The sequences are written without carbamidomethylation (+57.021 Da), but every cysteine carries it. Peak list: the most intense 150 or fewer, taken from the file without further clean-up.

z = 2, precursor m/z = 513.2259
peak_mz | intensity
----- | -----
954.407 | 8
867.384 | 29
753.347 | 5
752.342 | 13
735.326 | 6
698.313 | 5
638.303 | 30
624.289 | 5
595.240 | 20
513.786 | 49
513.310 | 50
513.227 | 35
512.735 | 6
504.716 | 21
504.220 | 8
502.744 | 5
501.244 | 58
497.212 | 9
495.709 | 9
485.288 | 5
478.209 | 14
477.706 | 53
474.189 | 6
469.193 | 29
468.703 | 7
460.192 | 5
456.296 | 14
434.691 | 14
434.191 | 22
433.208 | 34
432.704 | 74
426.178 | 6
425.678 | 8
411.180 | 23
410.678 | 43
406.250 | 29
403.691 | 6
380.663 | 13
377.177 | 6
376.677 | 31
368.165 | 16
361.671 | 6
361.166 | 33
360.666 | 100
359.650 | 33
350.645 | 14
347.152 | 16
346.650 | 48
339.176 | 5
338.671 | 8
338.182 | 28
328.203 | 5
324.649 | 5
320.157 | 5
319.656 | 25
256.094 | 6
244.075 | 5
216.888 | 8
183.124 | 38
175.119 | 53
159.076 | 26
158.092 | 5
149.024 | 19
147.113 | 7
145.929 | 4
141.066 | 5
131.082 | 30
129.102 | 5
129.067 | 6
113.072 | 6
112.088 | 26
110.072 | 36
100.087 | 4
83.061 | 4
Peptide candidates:
1. ASDNHYYR	high
Mass error: +1.0 ppm | Intensity explained: 44% | Cleavages seen: 7 of 7 | Taxon: Frankia alni | Neutral mass: 1024.437 Da
Fragment annotation: 175.119 y1, 338.182 y2, 501.244 y3, 638.303 y4, 319.656 y4 2+, 752.342 y5, 376.677 y5 2+, 434.191 y6 2+, 954.407 y7, 477.706 y7 2+, 159.076 b2, 158.092 y1-NH3, 735.326 y5-NH3, 368.165 y5-NH3 2+, 425.678 y6-NH3 2+, 468.703 y7-H2O 2+, 469.193 y7-NH3 2+, 141.066 b2-H2O, 256.094 b3-H2O, 131.082 a2, 504.220 p-H2O 2+, 504.716 p-NH3 2+, 513.227 p 2+, 110.072 H immonium, 112.088 R-NH3 immonium, 320.157 y4 2+ isotope, 377.177 y5 2+ isotope, 426.178 y6-NH3 2+ isotope, 434.691 y6 2+ isotope, 478.209 y7 2+ isotope, 753.347 y5 isotope

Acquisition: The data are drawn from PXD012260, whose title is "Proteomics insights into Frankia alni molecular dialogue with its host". This sample is of Frankia alni ACN14a origin. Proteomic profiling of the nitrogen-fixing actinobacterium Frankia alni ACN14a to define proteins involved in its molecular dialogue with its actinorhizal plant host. Conditions of this sample: strain: ACN14a. The digestion used trypsin. The instrument was Q Exactive.